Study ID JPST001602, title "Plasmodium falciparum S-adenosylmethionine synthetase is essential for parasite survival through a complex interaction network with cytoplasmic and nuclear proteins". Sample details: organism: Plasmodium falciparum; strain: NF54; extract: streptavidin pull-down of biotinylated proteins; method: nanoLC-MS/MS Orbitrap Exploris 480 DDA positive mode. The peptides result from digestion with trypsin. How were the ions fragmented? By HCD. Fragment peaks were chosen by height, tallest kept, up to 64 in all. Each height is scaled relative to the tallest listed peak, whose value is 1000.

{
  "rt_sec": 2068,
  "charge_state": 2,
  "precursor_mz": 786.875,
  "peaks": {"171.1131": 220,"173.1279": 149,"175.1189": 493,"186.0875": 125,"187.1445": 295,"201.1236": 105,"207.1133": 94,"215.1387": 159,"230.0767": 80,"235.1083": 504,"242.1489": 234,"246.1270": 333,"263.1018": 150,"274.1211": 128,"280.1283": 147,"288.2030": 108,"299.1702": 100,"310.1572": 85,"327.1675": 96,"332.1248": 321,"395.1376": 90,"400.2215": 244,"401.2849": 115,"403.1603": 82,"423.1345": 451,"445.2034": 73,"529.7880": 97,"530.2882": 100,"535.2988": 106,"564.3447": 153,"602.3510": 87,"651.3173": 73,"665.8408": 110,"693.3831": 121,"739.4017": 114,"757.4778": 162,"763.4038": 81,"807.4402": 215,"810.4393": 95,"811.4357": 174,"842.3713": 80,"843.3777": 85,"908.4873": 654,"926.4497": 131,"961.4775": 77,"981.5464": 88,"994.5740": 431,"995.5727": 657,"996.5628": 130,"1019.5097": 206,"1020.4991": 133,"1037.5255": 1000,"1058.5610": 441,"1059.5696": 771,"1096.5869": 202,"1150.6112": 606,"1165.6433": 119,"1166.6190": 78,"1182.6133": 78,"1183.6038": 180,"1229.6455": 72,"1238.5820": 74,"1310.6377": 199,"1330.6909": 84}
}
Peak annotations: 175.1189 y1+; 235.1083 a2+; 263.1018 b2+; 288.2030 y2+; 395.1376 a3+; 401.2849 y3+; 423.1345 b3+; 564.3447 y4+; 693.3831 y5+; 807.4402 y6+; 908.4873 y7+; 1019.5097 y8-H2O+; 1020.4991 y8-NH3+; 1037.5255 y8+; 1150.6112 y9+; 1310.6377 y10+
Ranked matches:
  DFC[Carbamidomethyl]LETNEYLIR: 99%
Modified residues: carbamidomethylation on C3 | Molecular formula: C69H105N17O23S | Monoisotopic mass: 1571.7290 Da | Intensity explained: 39% | Cleavages seen: 10 of 11